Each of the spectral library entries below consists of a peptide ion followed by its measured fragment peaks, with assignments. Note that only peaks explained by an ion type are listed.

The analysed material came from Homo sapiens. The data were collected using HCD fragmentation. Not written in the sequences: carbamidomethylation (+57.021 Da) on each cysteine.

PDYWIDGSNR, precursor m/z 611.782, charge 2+
136.076 22 imm Y
175.120 7 y1
185.093 22 a2
213.088 85 b2
376.150 70 b3
433.217 48 y4
534.235 26 a4
548.244 73 y5
562.232 35 b4
602.771 6 prec-18^2
603.273 6 prec-17^2
661.330 100 y6
675.318 16 b5
790.344 13 b6
847.406 78 y7
1010.475 58 y8
1125.493 36 y9
ID confidence: very strong, 99%

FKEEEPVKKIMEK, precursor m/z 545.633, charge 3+
102.055 8 imm E
104.053 6 imm M
120.081 35 imm F
129.102 100 y1-18
130.086 9 y1-17
147.113 13 y1
258.144 5 y2-18
276.171 4 b2
405.214 3 b3
407.194 4 y3
486.800 10 y8^2
496.612 5 y12^3
520.280 4 y4
542.315 6 y9-18^2
606.841 4 y10-18^2
615.842 3 y10^2
630.361 3 y5-18
648.375 7 y5
744.408 7 y12^2
776.470 6 y6
972.596 7 y8
ID confidence: very strong, 99%

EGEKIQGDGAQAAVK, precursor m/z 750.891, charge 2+
129.103 17 y1-18
147.113 11 y1
246.182 7 y2
316.113 4 b3
317.220 2 y3
444.209 4 b4
539.291 3 b5-18
557.293 11 b5
583.774 2 b12-18^2
593.339 4 y12^2
644.376 10 y7
685.354 8 b6
686.367 11 y14^2
741.884 100 prec-18^2
759.399 3 y8
799.410 7 y9-17
816.422 19 y9
857.406 3 b8
927.468 8 y10-17
944.485 18 y10
1057.575 15 y11
1255.594 3 b13
1354.680 3 b14
ID confidence: very strong, 99%